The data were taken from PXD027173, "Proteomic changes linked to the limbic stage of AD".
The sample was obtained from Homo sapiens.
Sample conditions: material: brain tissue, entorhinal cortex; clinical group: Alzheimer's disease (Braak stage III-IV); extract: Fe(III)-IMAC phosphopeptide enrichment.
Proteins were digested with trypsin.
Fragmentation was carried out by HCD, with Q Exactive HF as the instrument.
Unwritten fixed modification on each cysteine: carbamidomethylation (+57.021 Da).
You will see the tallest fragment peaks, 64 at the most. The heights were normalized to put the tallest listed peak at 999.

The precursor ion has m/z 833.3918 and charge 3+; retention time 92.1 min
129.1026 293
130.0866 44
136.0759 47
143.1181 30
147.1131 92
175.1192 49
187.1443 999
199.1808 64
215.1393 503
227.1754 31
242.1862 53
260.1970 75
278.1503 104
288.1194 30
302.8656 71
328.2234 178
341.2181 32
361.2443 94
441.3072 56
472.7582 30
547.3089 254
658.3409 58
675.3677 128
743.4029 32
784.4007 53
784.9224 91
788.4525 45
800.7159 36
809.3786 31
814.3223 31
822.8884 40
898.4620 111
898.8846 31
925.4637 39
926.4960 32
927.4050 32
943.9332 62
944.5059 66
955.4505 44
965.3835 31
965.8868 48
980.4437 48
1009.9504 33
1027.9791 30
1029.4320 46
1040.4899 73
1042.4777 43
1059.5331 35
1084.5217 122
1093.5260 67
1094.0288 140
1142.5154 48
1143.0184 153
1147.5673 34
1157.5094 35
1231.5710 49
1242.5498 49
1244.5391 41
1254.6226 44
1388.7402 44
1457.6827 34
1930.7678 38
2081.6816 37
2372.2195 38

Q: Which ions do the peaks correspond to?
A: 147.1131 y1, 260.1970 y2, 361.2443 y3, 547.3089 y5, 675.3677 y6, 788.4525 y7, 955.4505 y8, 1042.4777 y9, 1157.5094 y10, 1244.5391 y11, 965.3835 y17++, 1029.4320 y18++, 1142.5154 y20++, 215.1393 b2, 328.2234 b3, 441.3072 b4, 1254.6226 b11, 129.1026 y1-H2O, 130.0866 y1-NH3, 242.1862 y2-H2O, 658.3409 y6-NH3, 944.5059 y9-H3PO4, 472.7582 y9-H3PO4++, 1059.5331 y10-H3PO4, 980.4437 y18-H3PO4++, 1093.5260 y20-H3PO4++, 187.1443 a2, 199.1808 int(IL-CO), 227.1754 int(IL), 288.1194 int(GET), 965.8868 y17++ isotope, 1094.0288 y20-H3PO4++ isotope

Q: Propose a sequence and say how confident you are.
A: TILIKPDENDDSDSS(ph)LQGETLK
Reliability: fairly confident, 90%
Other possibilities: TILIKPDENDDSDS(ph)SLQGETLK, doubtful, 10%

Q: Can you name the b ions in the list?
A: b2, b3, b4 and b11.